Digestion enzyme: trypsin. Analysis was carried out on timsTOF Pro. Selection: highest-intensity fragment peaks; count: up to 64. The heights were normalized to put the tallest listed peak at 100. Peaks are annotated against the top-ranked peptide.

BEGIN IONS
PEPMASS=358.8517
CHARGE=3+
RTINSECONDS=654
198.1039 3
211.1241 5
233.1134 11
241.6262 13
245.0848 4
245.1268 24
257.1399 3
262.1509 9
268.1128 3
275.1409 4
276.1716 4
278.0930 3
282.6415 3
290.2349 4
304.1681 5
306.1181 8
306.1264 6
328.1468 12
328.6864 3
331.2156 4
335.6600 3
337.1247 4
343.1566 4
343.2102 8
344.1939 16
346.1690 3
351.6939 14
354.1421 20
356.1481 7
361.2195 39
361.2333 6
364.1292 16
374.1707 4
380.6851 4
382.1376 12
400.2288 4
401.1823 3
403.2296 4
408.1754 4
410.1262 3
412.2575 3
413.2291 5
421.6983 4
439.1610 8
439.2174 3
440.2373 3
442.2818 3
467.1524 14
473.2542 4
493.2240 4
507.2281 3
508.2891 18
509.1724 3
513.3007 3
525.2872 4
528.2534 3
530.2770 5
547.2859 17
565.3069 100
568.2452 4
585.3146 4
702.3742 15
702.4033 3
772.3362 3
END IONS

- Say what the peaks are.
  245.1268 -> y2-NH3; 262.1509 -> y2; 304.1681 -> internal-GFV; 343.2102 -> y3-H2O; 344.1939 -> y3-NH3; 351.6939 -> y6++; 356.1481 -> b3-NH3; 361.2195 -> y3; 382.1376 -> internal-DEH; 439.1610 -> internal-DEHG; 508.2891 -> y4; 565.3069 -> y5; 702.3742 -> y6

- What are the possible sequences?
  KDEHGFVSR
Match probability: 95%

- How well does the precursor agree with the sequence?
  The error is +7.3 ppm relative to the theoretical m/z of 358.8491.